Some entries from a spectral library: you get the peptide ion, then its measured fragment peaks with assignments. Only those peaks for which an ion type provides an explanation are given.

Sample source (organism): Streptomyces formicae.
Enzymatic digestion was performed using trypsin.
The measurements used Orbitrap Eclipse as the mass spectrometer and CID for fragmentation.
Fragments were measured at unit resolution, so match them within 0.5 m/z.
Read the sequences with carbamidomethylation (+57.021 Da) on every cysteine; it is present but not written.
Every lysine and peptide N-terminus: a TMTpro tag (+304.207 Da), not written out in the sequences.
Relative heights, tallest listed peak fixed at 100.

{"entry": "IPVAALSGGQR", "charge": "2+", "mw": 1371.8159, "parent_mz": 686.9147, "ms2": [[390.31,17,"a1"],[417.18,2,"y4"],[418.30,51,"b1"],[419.32,2,"b1 M+1"],[614.31,2,"b3"],[677.88,3,"p-H2O++"],[756.48,2,"b5"],[759.36,6,"y8"],[869.59,3,"b6"],[955.53,100,"y10"],[1198.66,2,"b10"]]}
Chance of being right: 99%

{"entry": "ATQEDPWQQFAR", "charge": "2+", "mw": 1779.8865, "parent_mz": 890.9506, "ms2": [[477.27,2,"b2"],[605.36,2,"b3"],[734.43,7,"b4"],[849.47,90,"b5"],[850.46,10,"b5 M+1"],[881.93,3,"p-H2O++"],[915.44,2,"y7-NH3"],[932.53,100,"y7"],[933.45,16,"y7 M+1"],[1047.49,5,"y8"],[1132.59,3,"b7"],[1176.61,3,"y9"],[1260.66,3,"b8"],[1304.58,2,"y10"],[1405.69,11,"y11"],[1406.70,2,"y11 M+1"]]}
Chance of being right: 99%